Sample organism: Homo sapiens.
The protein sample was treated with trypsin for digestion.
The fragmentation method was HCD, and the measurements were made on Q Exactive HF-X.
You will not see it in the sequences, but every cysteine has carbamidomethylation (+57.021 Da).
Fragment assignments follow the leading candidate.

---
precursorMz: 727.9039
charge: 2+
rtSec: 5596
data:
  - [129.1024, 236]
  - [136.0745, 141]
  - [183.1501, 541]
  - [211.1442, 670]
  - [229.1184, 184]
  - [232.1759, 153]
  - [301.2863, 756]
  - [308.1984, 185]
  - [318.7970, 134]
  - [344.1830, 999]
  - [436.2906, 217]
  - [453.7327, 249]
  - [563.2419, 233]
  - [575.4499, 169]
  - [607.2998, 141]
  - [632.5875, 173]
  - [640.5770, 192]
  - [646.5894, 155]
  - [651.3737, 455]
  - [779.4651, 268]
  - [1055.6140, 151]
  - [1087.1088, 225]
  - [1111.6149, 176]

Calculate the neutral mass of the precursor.
That works out to 1453.793 Da: (m/z − 1.00728) × 2.

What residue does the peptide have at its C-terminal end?
Aspartate, written D.

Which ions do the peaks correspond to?
mz,ion
136.0745,imm. Y
229.1184,b2
308.1984,internal-PPI
344.1830,y3
436.2906,internal-LKPP
563.2419,b5
651.3737,y6
779.4651,y7
1055.6140,y9
1111.6149,b10

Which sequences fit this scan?
LDGNYLKPPIPLD, 99%

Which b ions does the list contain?
b2, b5 and b10.